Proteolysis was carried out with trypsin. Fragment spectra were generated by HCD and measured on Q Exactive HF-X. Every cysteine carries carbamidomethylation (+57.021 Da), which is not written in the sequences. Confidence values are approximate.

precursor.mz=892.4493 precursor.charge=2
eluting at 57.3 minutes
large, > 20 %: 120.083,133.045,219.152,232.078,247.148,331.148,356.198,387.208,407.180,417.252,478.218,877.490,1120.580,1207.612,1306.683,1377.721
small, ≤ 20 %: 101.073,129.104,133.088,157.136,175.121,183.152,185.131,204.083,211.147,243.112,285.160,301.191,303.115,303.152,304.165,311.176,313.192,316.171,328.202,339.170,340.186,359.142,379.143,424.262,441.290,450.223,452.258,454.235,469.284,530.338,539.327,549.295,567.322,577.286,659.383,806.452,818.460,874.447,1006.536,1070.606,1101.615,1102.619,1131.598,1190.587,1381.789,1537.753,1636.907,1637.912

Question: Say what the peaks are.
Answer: 120.083 (Imm-F), 133.045 (Imm-C(cam)), 175.121 (y1), 204.083 (int(CA-28)), 219.152 (a2), 232.078 (int(CA)), 247.148 (b2), 304.165 (y2), 331.148 (int(VCA)), 407.180 (b3), 417.252 (y3), 450.223 (a4), 478.218 (b4), 530.338 (y4), 549.295 (a5), 577.286 (b5), 659.383 (y5), 806.452 (y6), 877.490 (y7), 1006.536 (y8), 1120.580 (y9), 1190.587 (y10-17), 1207.612 (y10), 1306.683 (y11), 1377.721 (y12), 1537.753 (y13)

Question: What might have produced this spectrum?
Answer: FVCAVSNEAFEIIER (99%)

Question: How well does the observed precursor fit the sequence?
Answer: The calculated m/z equals 892.4378; accordingly, the error equals +12.9 ppm.

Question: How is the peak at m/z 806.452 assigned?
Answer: m/z 806.452 is identified as y6, representing the last 6 residues (FEIIER), charge 1+.